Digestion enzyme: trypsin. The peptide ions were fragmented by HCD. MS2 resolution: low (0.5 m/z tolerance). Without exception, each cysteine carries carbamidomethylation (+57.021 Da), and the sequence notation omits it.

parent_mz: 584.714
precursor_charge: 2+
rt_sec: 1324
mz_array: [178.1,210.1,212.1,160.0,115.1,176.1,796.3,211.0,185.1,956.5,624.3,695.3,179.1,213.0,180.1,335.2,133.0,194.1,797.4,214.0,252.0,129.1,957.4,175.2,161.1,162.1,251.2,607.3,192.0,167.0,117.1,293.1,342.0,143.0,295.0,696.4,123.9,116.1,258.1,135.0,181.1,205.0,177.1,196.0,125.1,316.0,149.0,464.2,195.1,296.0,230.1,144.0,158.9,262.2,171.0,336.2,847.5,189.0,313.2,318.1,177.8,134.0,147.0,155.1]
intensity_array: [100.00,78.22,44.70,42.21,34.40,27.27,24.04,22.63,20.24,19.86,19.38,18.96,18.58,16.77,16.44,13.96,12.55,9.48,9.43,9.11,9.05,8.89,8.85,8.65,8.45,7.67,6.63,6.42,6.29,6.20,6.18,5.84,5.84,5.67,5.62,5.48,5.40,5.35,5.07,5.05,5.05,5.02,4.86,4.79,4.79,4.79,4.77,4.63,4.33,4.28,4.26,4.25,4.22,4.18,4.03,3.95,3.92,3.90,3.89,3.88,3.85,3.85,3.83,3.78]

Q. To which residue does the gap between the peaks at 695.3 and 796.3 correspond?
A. They sit 101.0 apart, and that matches threonine (T) (residue mass 101.0).

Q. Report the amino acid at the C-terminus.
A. Arginine, R.

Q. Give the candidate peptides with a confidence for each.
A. DPCTACECR (prob. 99%)

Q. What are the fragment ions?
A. y(1) = 175.2, a(2) = 185.1, y(2)-NH3 = 318.1, y(2) = 335.2, y(3) = 464.2, y(4)-NH3 = 607.3, y(4) = 624.3, y(5) = 695.3, y(5) M+1 = 696.4, y(6) = 796.3, y(6) M+1 = 797.4, y(7) = 956.5, y(7) M+1 = 957.4

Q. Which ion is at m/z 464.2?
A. Peak m/z 464.2 -> y(3): the last 3 residues (ECR), charge 1+.